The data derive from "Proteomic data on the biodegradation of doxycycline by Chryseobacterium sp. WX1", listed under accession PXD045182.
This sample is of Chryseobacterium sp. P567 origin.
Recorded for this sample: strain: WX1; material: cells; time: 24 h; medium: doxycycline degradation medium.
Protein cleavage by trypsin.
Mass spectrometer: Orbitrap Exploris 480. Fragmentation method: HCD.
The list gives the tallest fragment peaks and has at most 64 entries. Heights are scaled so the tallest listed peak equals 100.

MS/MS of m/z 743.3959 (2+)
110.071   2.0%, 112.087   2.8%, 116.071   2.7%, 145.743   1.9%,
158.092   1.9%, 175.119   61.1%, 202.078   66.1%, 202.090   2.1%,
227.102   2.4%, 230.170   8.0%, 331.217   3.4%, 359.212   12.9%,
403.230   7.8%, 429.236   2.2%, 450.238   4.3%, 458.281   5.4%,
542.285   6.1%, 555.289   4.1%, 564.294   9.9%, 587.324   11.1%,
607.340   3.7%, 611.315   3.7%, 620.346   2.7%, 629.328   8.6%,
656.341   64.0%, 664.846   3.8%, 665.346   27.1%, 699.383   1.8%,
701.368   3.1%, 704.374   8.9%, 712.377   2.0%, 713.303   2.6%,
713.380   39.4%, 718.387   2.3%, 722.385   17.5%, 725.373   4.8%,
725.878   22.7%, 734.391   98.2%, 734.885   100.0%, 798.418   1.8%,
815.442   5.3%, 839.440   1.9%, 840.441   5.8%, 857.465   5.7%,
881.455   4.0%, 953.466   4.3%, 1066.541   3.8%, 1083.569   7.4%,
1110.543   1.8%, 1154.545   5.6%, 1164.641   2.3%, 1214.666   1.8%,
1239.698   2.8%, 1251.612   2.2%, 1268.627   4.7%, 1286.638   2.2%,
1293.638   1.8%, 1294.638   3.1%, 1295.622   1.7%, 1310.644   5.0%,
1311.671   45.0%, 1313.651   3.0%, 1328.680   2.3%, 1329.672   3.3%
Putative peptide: (tmt)-EVENRPEIDR
How sure: confident, 98%
Formula: C59[13C]4H105N18[15N]O22 | Bonds covered: 7 of 9 | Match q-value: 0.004 | Residues whose order the peaks leave open: P6-E7, I8-D9
Peak annotations:
112.087,R-NH3 immonium
158.092,y1-NH3
175.119,y1
227.102,internal-PE
230.170,intact tag
331.217,a1
359.212,b1
403.230,y3
429.236,b5++
450.238,y7++
458.281,b2
542.285,b7++
555.289,y9-H2O++
564.294,y9++
587.324,b3
611.315,y5-H2O
629.328,y5
656.341,b9++
701.368,b4
734.391,precursor-H2O++
734.885,precursor-NH3++
840.441,b5-NH3
857.465,b5
881.455,y7-H2O
1066.541,b7-NH3
1083.569,b7
1110.543,y9-NH3
1294.638,b9-NH3
1311.671,b9